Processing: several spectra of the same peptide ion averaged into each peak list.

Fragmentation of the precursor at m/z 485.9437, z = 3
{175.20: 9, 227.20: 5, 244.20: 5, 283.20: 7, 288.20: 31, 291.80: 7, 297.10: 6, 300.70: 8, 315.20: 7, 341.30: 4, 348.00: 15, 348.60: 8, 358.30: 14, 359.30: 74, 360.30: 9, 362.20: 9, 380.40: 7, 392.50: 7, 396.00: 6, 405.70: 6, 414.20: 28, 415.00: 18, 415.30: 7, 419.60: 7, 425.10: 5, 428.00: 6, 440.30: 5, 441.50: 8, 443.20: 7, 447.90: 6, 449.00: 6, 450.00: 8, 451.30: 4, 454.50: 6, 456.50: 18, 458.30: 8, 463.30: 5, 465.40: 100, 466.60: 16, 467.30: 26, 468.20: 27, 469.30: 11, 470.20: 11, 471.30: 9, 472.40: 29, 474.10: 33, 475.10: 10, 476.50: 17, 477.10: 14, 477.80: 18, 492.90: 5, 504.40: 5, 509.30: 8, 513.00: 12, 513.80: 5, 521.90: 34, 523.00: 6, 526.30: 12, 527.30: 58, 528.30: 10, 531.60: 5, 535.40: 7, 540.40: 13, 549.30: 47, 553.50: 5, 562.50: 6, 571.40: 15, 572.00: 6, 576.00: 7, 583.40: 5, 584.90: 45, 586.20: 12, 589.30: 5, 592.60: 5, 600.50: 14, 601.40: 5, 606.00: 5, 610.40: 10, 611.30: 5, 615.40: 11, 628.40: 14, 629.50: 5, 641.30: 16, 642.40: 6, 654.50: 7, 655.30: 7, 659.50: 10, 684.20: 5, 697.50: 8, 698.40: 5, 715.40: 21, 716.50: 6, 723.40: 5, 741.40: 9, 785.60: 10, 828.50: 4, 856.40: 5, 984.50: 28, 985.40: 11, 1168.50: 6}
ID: AGGEVLTLDQLALR
Match probability: 0.99
Calculated monoisotopic mass: 1454.8093 Da
Stretches of unproven order: A1-E4
Peaks accounted for: y1 (175.20) | y2 (288.20) | b4-H2O (297.10) | y5 2+ (300.70) | b4 (315.20) | y6 2+ (358.30) | y3 (359.30) | y3 isotope (360.30) | b8-H2O 2+ (362.20) | b5 (414.20) | y8 2+ (465.40) | y4 (472.40) | b10 2+ (492.90) | b6-H2O (509.30) | y9-H2O 2+ (513.00) | y9 2+ (521.90) | b6 (527.30) | b6 isotope (528.30) | b11-H2O 2+ (540.40) | b11 2+ (549.30) | y10 2+ (571.40) | y5-NH3 (583.40) | b12 2+ (584.90) | y5 (600.50) | y5 isotope (601.40) | b7 (628.40) | b7 isotope (629.50) | b13 2+ (641.30) | y6-H2O (697.50) | y6 (715.40) | y6 isotope (716.50) | b8-H2O (723.40) | b8 (741.40) | y7 (828.50) | b9 (856.40) | b10 (984.50) | b10 isotope (985.40)

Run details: The sample analysed here came from Schizosaccharomyces pombe. Ions fragmented via CID. Fragment tolerance: 0.5 m/z.